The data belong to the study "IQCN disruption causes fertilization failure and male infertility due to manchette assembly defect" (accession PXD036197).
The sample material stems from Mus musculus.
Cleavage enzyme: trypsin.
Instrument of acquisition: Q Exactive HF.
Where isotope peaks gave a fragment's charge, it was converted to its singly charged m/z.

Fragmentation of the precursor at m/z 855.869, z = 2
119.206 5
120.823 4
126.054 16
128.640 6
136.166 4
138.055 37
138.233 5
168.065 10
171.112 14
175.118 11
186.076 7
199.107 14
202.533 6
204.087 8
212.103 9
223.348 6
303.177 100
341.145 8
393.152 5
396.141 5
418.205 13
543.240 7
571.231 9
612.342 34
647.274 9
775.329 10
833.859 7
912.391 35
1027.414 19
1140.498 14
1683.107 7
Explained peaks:
y_1 +R	175.118
y_2 +Q	303.177
y_3 +D	418.205
y_5 +ND	647.274
y_6 +Q	775.329
y_7 +H	912.391
y_8 +D	1027.414
y_9 +I	1140.498
b_2 +TP	199.107
b_5 +NEE	571.231
a_2	171.112
a_5	543.240
internal PN	212.103
internal PNE	341.145
Likeliest peptide: TPNEEIDHQNDDQR
Confidence in the match: 99%
PTMs: none; Bonds covered: 9 of 13; Protein: Dedicator of cytokinesis protein 7 (Dock7, Q8R1A4); Position in protein: 214-227